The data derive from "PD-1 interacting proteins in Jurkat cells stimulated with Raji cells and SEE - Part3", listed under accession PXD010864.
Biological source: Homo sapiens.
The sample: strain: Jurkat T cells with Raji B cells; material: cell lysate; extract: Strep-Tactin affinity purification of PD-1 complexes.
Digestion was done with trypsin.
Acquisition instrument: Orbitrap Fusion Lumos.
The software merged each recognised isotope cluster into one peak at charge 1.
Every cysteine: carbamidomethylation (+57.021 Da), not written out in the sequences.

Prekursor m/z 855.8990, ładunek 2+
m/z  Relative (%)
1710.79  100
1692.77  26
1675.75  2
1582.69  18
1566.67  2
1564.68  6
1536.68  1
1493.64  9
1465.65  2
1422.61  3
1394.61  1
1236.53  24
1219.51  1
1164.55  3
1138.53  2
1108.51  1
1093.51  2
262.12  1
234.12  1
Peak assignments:
y10	1108.51
b2 +NF	262.12
b11	1236.53
b12 +W	1422.61
b13 +A	1493.64
b14 +A	1564.68
b11-NH3	1219.51
a2	234.12
a12	1394.61
a13	1465.65
a14	1536.68
prec	1710.79
Assignment: NFINNPLAQADWAAK with a calcium ion in place of two protons (+37.947 Da); the site is not settled
Assignment confidence: 40%